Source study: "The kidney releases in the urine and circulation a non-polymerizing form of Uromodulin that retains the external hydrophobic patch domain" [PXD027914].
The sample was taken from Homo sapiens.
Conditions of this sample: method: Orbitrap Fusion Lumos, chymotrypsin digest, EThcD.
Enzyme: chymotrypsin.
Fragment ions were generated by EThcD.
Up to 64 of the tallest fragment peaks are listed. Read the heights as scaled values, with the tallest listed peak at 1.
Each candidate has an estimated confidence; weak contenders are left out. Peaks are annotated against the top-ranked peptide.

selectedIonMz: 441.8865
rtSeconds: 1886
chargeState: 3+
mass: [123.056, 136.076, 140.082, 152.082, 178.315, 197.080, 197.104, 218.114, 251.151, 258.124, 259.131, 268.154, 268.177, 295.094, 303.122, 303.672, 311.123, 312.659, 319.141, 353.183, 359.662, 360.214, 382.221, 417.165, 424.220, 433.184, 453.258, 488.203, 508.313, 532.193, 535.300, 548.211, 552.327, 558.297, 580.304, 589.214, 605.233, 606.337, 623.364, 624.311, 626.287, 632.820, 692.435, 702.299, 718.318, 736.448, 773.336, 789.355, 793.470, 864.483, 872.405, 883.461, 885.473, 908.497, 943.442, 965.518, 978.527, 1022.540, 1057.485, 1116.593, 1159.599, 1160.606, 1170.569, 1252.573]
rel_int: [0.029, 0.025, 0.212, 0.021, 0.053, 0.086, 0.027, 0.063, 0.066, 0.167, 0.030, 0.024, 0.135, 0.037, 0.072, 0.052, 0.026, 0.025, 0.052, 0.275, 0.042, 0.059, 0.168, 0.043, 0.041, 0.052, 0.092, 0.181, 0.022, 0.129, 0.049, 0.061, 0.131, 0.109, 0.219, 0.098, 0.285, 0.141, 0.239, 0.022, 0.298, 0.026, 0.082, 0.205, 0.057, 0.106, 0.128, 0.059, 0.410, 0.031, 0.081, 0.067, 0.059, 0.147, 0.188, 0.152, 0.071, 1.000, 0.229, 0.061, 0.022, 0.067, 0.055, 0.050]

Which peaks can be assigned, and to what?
{"136.08": "imm(Y)", "251.15": "b2", "268.15": "b5++", "268.18": "c2", "303.12": "z2", "303.67": "b6++", "319.14": "y2", "359.66": "y7++", "360.21": "b7++", "382.22": "c3", "417.17": "z4", "433.18": "y4", "453.26": "c4", "532.19": "z5", "535.30": "b5", "548.21": "y5", "552.33": "c5", "580.30": "c12++", "589.21": "z6", "605.23": "y6", "606.34": "b6", "623.36": "c6", "702.30": "z7", "718.32": "y7", "736.45": "c7", "773.34": "z8", "789.36": "y8", "793.47": "c8", "872.41": "z9", "908.50": "c9", "943.44": "z10", "965.52": "c10", "1022.54": "c11", "1057.49": "z11", "1159.60": "c12", "1170.57": "z12"}

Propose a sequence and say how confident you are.
1. HLNAVALGDGGHY | 99%

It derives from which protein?
Alpha-1B-glycoprotein (A1BG, P04217), residues 265 to 277.